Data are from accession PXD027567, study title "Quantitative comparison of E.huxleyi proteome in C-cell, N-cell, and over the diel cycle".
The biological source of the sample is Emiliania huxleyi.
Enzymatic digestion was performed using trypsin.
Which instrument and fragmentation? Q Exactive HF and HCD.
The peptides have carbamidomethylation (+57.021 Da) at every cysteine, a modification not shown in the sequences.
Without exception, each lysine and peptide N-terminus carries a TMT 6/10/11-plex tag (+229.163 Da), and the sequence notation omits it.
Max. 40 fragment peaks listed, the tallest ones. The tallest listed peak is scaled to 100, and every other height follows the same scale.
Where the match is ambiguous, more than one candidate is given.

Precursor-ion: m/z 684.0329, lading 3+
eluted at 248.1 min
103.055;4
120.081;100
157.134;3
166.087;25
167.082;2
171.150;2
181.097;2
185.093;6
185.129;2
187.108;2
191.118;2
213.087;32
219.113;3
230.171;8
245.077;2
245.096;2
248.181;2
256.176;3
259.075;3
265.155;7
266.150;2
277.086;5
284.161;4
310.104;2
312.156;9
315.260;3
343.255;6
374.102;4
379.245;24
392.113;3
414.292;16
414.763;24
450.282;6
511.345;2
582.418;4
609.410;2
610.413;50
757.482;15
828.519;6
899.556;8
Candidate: IAPVFAALADEM(ox)PDVVF
Est. probability: 0.95
PTMs: oxidation on M12
Elemental formula: C93[13C]4H149N18[15N]O27S
Precursor error: +3.6 ppm
Matched intensity: 81%
Bond coverage: 9 of 16
Protein's organism: Emiliania huxleyi
Interpreted peaks:
103.055;4 (unknown)
120.081;100 (imm(F))
157.134;3 (int. AL-CO)
166.087;25 (y1)
167.082;2 (unknown)
171.150;2 (unknown)
181.097;2 (unknown)
185.093;6 (int. PD-CO)
185.129;2 (int. AL)
187.108;2 (unknown)
191.118;2 (int. FA-CO)
213.087;32 (int. PD)
219.113;3 (int. FA)
230.171;8 (cleaved tag)
245.077;2 (int. DE)
245.096;2 (int. M(ox)P)
248.181;2 (unknown)
256.176;3 (unknown)
259.075;3 (int. EM(ox)-H2O)
265.155;7 (y2)
266.150;2 (unknown)
277.086;5 (int. EM(ox))
284.161;4 (unknown)
310.104;2 (unknown)
312.156;9 (int. PDV)
315.260;3 (a1)
343.255;6 (b1)
374.102;4 (int. DEM(ox)-H2O)
379.245;24 (unknown)
392.113;3 (int. DEM(ox))
414.292;16 (b2)
414.763;24 (unknown)
450.282;6 (unknown)
511.345;2 (b3)
582.418;4 (a4)
609.410;2 (unknown)
610.413;50 (b4)
757.482;15 (b5)
828.519;6 (b6)
899.556;8 (b7)